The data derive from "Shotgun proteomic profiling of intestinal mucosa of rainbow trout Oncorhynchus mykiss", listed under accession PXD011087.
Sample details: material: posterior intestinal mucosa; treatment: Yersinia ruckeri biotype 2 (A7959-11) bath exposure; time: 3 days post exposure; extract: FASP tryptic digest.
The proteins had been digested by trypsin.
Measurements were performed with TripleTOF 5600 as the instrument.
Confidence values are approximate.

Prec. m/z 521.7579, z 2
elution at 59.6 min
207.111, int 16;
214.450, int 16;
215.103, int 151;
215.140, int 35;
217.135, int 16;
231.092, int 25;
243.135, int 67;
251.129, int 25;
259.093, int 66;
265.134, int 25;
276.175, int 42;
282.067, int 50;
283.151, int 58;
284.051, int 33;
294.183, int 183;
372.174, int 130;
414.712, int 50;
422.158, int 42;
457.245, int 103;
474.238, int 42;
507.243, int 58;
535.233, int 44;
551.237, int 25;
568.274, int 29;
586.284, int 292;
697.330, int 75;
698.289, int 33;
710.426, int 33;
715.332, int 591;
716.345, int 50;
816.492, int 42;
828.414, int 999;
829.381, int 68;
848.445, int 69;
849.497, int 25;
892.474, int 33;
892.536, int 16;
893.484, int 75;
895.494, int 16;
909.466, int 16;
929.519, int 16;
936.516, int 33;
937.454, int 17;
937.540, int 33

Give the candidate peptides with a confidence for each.
1. DVIEEYFK 0.99

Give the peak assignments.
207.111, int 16 [unknown];
214.450, int 16 [unknown];
215.103, int 151 [b2];
215.140, int 35 [int IE-CO];
217.135, int 16 [unknown];
231.092, int 25 [unknown];
243.135, int 67 [int IE];
251.129, int 25 [unknown];
259.093, int 66 [int EE];
265.134, int 25 [unknown];
276.175, int 42 [unknown];
282.067, int 50 [unknown];
283.151, int 58 [unknown];
284.051, int 33 [unknown];
294.183, int 183 [y2];
372.174, int 130 [int IEE];
414.712, int 50 [y6++];
422.158, int 42 [int EEY];
457.245, int 103 [y3];
474.238, int 42 [unknown];
507.243, int 58 [unknown];
535.233, int 44 [unknown];
551.237, int 25 [unknown];
568.274, int 29 [y4-H2O];
586.284, int 292 [y4];
697.330, int 75 [unknown];
698.289, int 33 [unknown];
710.426, int 33 [unknown];
715.332, int 591 [y5];
716.345, int 50 [unknown];
816.492, int 42 [unknown];
828.414, int 999 [y6];
829.381, int 68 [unknown];
848.445, int 69 [unknown];
849.497, int 25 [unknown];
892.474, int 33 [unknown];
892.536, int 16 [unknown];
893.484, int 75 [unknown];
895.494, int 16 [unknown];
909.466, int 16 [y7-H2O];
929.519, int 16 [unknown];
936.516, int 33 [unknown];
937.454, int 17 [unknown];
937.540, int 33 [unknown]

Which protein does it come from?
40S ribosomal protein S12 (LOC110529255, A0A8K9XRX6), residues 273 to 280; number of other genes with the same peptide: 1.